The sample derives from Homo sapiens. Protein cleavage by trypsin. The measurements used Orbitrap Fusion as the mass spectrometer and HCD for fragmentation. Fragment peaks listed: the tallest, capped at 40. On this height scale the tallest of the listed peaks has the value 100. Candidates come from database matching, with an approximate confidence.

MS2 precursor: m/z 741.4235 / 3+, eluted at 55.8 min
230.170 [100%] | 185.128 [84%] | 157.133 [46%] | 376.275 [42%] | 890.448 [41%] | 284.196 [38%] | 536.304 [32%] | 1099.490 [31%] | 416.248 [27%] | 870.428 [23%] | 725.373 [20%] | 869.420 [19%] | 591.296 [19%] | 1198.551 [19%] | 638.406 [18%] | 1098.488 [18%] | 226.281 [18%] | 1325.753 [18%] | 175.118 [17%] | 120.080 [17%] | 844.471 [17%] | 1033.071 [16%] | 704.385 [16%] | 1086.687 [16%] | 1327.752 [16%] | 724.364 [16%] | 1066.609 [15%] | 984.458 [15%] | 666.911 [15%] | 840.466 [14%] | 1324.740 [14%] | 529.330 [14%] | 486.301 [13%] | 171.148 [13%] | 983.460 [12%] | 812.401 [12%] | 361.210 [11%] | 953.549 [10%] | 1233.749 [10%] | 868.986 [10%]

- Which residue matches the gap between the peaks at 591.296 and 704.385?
  The peaks are 113.089 apart, matching leucine or isoleucine (L/I) with residue mass 113.084.

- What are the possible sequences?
  [TMT6plex]-MTELADVFSGVK[TMT6plex]PLTR
Estimated confidence: firm
Competing matches: n/a

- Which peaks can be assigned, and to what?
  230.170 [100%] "tag ion" | 185.128 [84%] "?" | 157.133 [46%] "?" | 376.275 [42%] "?" | 890.448 [41%] "b6" | 284.196 [38%] "?" | 536.304 [32%] "?" | 1099.490 [31%] "?" | 416.248 [27%] "?" | 870.428 [23%] "?" | 725.373 [20%] "?" | 869.420 [19%] "?" | 591.296 [19%] "b3" | 1198.551 [19%] "?" | 638.406 [18%] "?" | 1098.488 [18%] "?" | 226.281 [18%] "?" | 1325.753 [18%] "?" | 175.118 [17%] "y1" | 120.080 [17%] "imm(F)" | 844.471 [17%] "?" | 1033.071 [16%] "?" | 704.385 [16%] "b4" | 1086.687 [16%] "y8" | 1327.752 [16%] "?" | 724.364 [16%] "?" | 1066.609 [15%] "?" | 984.458 [15%] "?" | 666.911 [15%] "y10^2" | 840.466 [14%] "?" | 1324.740 [14%] "?" | 529.330 [14%] "?" | 486.301 [13%] "y4" | 171.148 [13%] "?" | 983.460 [12%] "?" | 812.401 [12%] "?" | 361.210 [11%] "b1" | 953.549 [10%] "?" | 1233.749 [10%] "y9" | 868.986 [10%] "b12^2"